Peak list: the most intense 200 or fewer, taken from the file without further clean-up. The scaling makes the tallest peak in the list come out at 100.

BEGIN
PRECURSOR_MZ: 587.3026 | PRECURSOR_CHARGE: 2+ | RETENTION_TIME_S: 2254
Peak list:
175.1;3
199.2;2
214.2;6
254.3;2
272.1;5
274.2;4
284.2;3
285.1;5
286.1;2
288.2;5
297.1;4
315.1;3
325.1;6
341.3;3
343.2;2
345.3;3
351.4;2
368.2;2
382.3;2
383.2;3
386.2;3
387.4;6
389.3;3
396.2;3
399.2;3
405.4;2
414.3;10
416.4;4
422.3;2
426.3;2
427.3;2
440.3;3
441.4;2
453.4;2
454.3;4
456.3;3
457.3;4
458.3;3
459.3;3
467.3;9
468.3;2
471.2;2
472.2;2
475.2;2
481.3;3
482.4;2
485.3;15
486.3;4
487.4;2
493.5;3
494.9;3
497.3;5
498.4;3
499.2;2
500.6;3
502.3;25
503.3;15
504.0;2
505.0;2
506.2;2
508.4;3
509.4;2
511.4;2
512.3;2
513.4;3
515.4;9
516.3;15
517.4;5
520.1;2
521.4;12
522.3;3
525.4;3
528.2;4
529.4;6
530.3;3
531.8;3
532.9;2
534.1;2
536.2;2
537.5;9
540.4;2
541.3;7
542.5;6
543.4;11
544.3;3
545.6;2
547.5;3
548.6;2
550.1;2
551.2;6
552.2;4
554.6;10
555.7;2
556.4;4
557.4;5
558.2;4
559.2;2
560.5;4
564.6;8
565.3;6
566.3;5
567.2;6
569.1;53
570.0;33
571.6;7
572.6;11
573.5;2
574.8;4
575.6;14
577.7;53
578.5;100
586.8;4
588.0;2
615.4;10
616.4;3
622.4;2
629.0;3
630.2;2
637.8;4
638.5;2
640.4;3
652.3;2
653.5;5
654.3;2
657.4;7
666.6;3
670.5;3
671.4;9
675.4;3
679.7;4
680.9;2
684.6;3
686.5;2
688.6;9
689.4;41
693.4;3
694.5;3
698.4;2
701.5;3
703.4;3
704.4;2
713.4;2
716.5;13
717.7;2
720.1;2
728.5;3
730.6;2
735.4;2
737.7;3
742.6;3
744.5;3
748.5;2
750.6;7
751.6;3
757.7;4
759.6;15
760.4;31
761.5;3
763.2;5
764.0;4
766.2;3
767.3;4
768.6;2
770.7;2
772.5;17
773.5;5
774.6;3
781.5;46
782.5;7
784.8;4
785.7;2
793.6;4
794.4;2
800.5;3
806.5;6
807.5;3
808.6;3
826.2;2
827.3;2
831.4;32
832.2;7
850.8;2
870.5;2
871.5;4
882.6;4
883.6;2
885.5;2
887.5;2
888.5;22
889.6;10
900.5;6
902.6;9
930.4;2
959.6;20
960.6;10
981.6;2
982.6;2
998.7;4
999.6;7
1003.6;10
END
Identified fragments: 175.1 is y1; 274.2 is y2; 389.3 is y3; 396.2 is b5-H2O; 414.3 is b5; 467.3 is b6-H2O; 468.3 is b6-H2O M+1; 485.3 is b6; 502.3 is y9++; 503.3 is y4; 578.5 is prec-H2O++; 671.4 is b7; 689.4 is y5; 760.4 is y6; 761.5 is y6 M+1; 831.4 is y7; 832.2 is y7 M+1; 900.5 is b9; 902.6 is y8; 999.6 is b10; 1003.6 is y9
Call: AVTAAAWNDVR [confident, 99%]
Molecular formula: C51H80N16O16; Explained intensity: 28%; Bonds covered: 9 of 10; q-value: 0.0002; From protein: Glycosyltransferase (FQA18_07530, A0A558GBY0); Observed mass: 1172.591 Da

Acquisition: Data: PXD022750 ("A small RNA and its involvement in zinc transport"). Species sampled: Haloferax volcanii. Recorded for this sample: strain: H66; genotype: wild type; material: cells; extract: cytosolic fraction; medium: Hv-Ca medium with uracil; time: exponential phase (OD650 0.6-0.74). Protein cleavage by trypsin. Acquisition: CID on LTQ Orbitrap Velos. Fragment m/z values are accurate only to about 0.5.